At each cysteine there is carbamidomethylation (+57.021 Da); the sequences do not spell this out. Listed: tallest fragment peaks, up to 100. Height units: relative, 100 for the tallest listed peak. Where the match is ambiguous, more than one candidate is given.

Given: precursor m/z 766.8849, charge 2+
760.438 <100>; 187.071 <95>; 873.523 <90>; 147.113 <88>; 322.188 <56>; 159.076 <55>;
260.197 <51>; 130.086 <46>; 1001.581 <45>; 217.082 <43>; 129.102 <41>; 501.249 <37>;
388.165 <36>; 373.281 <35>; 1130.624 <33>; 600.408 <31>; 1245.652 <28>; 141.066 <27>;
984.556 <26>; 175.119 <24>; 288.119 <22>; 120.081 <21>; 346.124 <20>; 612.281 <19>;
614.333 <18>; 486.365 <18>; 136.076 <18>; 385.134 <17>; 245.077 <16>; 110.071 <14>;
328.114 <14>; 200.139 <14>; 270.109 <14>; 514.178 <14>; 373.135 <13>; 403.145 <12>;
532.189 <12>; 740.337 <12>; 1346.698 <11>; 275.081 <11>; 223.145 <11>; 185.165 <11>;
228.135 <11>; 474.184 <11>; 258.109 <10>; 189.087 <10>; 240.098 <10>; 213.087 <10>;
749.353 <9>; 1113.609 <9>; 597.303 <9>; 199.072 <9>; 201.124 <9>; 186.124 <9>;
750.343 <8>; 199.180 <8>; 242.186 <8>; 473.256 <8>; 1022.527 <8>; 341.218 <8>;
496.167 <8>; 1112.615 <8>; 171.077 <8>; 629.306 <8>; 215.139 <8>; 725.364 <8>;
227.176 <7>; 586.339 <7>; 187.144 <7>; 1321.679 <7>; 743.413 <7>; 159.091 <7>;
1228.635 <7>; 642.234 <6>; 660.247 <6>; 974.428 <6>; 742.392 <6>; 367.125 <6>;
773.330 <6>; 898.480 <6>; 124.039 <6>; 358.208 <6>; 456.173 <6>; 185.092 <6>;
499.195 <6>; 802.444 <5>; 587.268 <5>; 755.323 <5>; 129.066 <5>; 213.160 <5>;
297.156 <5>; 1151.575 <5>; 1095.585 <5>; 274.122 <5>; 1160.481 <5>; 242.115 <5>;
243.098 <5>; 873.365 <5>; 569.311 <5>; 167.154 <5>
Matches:
#1 GETDEQLCNLLIK	99%
Modified residues: only the fixed ones; Formula: C64H109N17O24S; Theoretical neutral mass: 1531.7552 Da; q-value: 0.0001; Protein's organism: Dehalobacter restrictus; Precursor neutral mass: 1531.755 Da
Assignments: 147.113 (y1) | 260.197 (y2) | 373.281 (y3) | 486.365 (y4) | 600.408 (y5) | 760.438 (y6) | 873.523 (y7) | 1001.581 (y8) | 1130.624 (y9) | 1245.652 (y10) | 1346.698 (y11) | 187.071 (b2) | 288.119 (b3) | 403.145 (b4) | 532.189 (b5) | 660.247 (b6) | 773.330 (b7) | 1160.481 (b10) | 129.102 (y1-H2O) | 130.086 (y1-NH3) | 242.186 (y2-H2O) | 743.413 (y6-NH3) | 984.556 (y8-NH3) | 1112.615 (y9-H2O) | 1228.635 (y10-NH3) | 270.109 (b3-H2O) | 385.134 (b4-H2O) | 514.178 (b5-H2O) | 642.234 (b6-H2O) | 755.323 (b7-H2O) | 159.076 (a2) | 189.087 (TD-CO internal) | 199.072 (TD-H2O internal) | 199.180 (LL-CO internal) | 200.139 (NL-CO internal) | 217.082 (TD internal) | 227.176 (LL internal) | 228.135 (NL internal) | 240.098 (EQ-H2O internal) | 245.077 (DE internal) | 258.109 (EQ internal) | 274.122 (LC internal) | 275.081 (CN internal) | 328.114 (ETD-H2O internal) | 341.218 (NLL internal) | 346.124 (ETD internal) | 373.135 (DEQ internal) | 388.165 (LCN internal) | 474.184 (TDEQ internal) | 501.249 (LCNL internal) | 1113.609 (y9-H2O iso1)
Looks chimeric with: IVGLEGYGIQVTER, charge 2, m/z 767.42; its peaks: 175.119 (y1) | 213.160 (b2) | 802.444 (y7) | 1022.527 (y9) | 1151.575 (y10) | 1321.679 (y12)

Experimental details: organism=Dehalobacter restrictus. Proteins were proteolysed with trypsin. Peptides were fragmented with HCD and the spectra were recorded on Orbitrap Exploris 480.